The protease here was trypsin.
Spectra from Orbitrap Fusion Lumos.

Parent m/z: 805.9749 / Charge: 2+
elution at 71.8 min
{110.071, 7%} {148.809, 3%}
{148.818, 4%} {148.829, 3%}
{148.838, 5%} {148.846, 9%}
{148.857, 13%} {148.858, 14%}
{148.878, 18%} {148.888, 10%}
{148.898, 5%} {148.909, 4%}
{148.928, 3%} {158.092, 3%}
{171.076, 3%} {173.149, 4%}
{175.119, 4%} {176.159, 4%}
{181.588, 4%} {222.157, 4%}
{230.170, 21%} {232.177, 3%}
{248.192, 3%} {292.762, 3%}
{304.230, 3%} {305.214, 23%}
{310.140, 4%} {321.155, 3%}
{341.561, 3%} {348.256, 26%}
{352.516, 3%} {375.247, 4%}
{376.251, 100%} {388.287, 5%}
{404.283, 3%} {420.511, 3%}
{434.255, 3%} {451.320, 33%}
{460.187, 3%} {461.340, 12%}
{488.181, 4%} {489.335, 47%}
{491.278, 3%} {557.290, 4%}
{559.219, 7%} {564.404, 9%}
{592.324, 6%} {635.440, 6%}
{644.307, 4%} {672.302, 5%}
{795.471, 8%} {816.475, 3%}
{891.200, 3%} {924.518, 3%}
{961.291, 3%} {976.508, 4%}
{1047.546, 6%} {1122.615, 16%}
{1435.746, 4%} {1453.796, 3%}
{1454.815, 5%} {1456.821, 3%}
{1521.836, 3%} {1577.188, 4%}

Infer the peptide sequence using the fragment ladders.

Precursor m/z = 805.9749, charge = 2+, neutral mass = 1609.935 Da.

y-ion series, C-terminus onward, starting at 19.018 (water plus a proton):
y1 451.320: +432.302 = K(+304.21)
y2 564.404: +113.084 = L/I
y3 635.440: +71.036 = A
y4 795.471: +160.031 = C(+57.02)
y5 924.518: +129.047 = E
y7 1122.615: +198.097 = maybe P + T; order not shown
Taking the last y ion from MH+ leaves 488.33 = maybe A + L/I, after taking off the terminal +304.21; order not shown

b ions: N-terminus first, starting mass one proton (1.007):
b1 376.251: +375.244 = A with the terminal +304.21
b2 489.335: +113.084 = L/I
b 816.475: +327.140 = an unread stretch
b 976.508: +160.033 = C(+57.02)
b 1047.546: +71.038 = A
Going from the last b ion to the whole peptide (MH+ minus water): 545.39 = maybe K(+304.21) + L/I; order not shown

These singly charged ions give only part of the sequence: [TMTpro]-AL{198.097}EC[Carbamidomethyl]ALK[TMTpro]. L = Leu or Ile.

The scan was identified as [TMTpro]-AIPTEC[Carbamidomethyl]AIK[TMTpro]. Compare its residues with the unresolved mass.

198.097 = PT (calculated 198.100)
Calculated mass 1609.936 Da; observed 1609.935 Da.

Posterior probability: 99%
Assignments:
- 305.214: whole tag
- 348.256: a1
- 376.251: b1
- 451.320: y1
- 461.340: a2
- 488.181: internal PTEC[Carbamidomethyl]
- 489.335: b2
- 559.219: internal PTEC[Carbamidomethyl]A
- 564.404: y2
- 635.440: y3
- 672.302: internal PTEC[Carbamidomethyl]AI
- 795.471: y4
- 816.475: b5
- 924.518: y5
- 976.508: b6
- 1047.546: b7
- 1122.615: y7